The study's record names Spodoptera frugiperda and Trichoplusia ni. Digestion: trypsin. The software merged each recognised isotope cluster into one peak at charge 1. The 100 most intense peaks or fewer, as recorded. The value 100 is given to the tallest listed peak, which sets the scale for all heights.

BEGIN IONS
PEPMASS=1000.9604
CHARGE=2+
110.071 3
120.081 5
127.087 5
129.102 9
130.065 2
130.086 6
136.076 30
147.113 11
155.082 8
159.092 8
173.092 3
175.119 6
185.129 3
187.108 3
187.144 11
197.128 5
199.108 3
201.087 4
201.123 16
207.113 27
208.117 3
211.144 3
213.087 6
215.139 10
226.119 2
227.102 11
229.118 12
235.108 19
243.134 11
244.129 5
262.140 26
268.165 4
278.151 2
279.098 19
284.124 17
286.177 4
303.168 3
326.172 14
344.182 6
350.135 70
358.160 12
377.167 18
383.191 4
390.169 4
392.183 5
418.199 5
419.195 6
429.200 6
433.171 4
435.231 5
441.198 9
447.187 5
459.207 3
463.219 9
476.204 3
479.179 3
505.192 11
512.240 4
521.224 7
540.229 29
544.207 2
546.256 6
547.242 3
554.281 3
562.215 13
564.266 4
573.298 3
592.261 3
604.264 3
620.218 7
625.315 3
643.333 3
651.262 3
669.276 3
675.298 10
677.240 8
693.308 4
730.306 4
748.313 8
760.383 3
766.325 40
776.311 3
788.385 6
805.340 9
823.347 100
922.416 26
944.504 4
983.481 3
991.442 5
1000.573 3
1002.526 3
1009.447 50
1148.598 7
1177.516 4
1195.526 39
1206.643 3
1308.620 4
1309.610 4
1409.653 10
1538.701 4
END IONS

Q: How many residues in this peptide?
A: 17 residues long.

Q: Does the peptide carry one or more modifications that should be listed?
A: No, there is none to report.

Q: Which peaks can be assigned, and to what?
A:
m/z 147.113: y1 +K
m/z 262.140: y2 +D
m/z 377.167: y3 +D
m/z 540.229: y4 +Y
m/z 669.276: y5 +E
m/z 766.325: y6 +P
m/z 823.347: y7 +G
m/z 922.416: y8 +V
m/z 1009.447: y9 +S
m/z 1195.526: y10 +W
m/z 1308.620: y11 +L
m/z 1409.653: y12 +T
m/z 1538.701: y13 +E
m/z 235.108: b2 +AY
m/z 350.135: b3 +D
m/z 463.219: b4 +L
m/z 592.261: b5 +E
m/z 693.308: b6 +T
m/z 129.102: y1-H2O
m/z 130.086: y1-NH3
m/z 244.129: y2-H2O
m/z 651.262: y5-H2O
m/z 748.313: y6-H2O
m/z 805.340: y7-H2O
m/z 991.442: y9-H2O
m/z 1177.516: y10-H2O
m/z 675.298: b6-H2O
m/z 788.385: b7-H2O
m/z 207.113: a2
m/z 564.266: a5
m/z 127.087: int. GP-CO
m/z 155.082: int. GP
m/z 187.108: int. SV
m/z 187.144: int. TL-CO
m/z 197.128: int. TL-H2O
m/z 199.108: int. PE-CO
m/z 201.123: int. DL-CO
m/z 215.139: int. TL
m/z 227.102: int. PE
m/z 229.118: int. DL
m/z 243.134: int. LE
m/z 279.098: int. YD
m/z 284.124: int. GPE
m/z 326.172: int. LET-H2O
m/z 344.182: int. LET
m/z 358.160: int. DLE
m/z 383.191: int. VGPE
m/z 390.169: int. PEY
m/z 392.183: int. YDL
m/z 447.187: int. GPEY
m/z 459.207: int. DLET
m/z 505.192: int. PEYD
m/z 521.224: int. YDLE
m/z 620.218: int. PEYDD
m/z 136.076: immonium Y
m/z 159.092: immonium W
m/z 208.117: a2 M+1

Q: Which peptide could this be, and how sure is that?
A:
#1 AYDLETLWSVGPEYDDK (confident)